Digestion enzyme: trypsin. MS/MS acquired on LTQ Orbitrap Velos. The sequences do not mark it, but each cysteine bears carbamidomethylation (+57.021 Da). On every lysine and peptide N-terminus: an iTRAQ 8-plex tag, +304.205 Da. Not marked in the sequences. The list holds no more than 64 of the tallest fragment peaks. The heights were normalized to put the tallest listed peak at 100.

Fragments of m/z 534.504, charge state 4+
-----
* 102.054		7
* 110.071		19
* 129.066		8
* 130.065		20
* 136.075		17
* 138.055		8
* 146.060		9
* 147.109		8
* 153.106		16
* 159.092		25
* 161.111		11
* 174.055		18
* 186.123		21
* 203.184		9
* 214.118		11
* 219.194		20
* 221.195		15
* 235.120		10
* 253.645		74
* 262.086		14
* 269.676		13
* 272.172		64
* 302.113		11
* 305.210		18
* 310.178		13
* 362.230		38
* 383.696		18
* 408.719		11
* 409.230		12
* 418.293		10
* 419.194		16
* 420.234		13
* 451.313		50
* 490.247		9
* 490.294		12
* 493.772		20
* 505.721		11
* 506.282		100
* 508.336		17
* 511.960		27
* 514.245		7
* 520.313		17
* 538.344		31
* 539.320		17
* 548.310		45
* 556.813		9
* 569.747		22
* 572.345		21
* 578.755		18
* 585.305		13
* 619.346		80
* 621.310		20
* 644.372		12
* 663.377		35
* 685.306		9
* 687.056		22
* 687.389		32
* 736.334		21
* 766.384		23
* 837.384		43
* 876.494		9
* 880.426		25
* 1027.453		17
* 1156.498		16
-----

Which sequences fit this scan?
GWAM[Oxidation]NVEW[Trp->Kynurenin]TDDPHPR 90%

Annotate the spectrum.
102.054 = immonium E; 110.071 = immonium H; 159.092 = immonium W; 186.123 = internal NV-28; 214.118 = internal NV; 235.120 = internal PH; 253.645 = y4^2+; 262.086 = internal M[Oxidation]N; 272.172 = y2; 305.210 = tag ion; 362.230 = b1; 409.230 = y3; 419.194 = y7^2+; 505.721 = y8-17^2+; 506.282 = y4; 520.313 = a2; 548.310 = b2; 569.747 = y9-18^2+; 578.755 = y9^2+; 619.346 = b3; 621.310 = y5; 685.306 = y11^2+; 736.334 = y6; 766.384 = b4; 837.384 = y7; 880.426 = b5; 1027.453 = y8; 1156.498 = y9

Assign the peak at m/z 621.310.
The ion observed at m/z 621.310 is y5. It represents the last 5 residues (DPHPR), charge 1+.

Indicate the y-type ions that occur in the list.
y2, y3, y4, y5, y6, y7, y8, y9 and y11.

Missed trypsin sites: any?
There are none.

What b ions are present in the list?
b1, b2, b3, b4 and b5.